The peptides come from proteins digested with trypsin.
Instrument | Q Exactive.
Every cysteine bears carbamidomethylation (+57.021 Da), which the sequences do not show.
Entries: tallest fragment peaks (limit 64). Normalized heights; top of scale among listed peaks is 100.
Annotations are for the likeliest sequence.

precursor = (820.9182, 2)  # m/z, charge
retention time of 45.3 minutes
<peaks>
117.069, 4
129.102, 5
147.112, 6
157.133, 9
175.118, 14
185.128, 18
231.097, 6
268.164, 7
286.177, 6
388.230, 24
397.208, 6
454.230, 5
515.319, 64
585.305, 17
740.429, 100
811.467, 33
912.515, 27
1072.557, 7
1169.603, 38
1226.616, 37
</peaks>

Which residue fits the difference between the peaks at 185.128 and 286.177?
The spacing of 101.049 matches threonine (T), whose residue mass is 101.048.

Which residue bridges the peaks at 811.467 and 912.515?
For a gap of 101.048, the match is threonine (T), with residue mass 101.048.

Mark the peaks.
y1 at 147.112, y5 at 515.319, y7 at 740.429, y8 at 811.467, y9 at 912.515, y10 at 1072.557, y11 at 1169.603, y11^2 at 585.305, y12 at 1226.616, b2 at 185.128, b3 at 286.177, y1-H2O at 129.102, b3-H2O at 268.164, b4-H2O at 397.208, b5-H2O at 454.230, a2 at 157.133, internal-TE at 231.097

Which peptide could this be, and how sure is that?
- IATEGPCTAPQPSALK - confident, 99%

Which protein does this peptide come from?
ACB domain-containing protein (A0A3Q7FMV6), residues 131 to 146.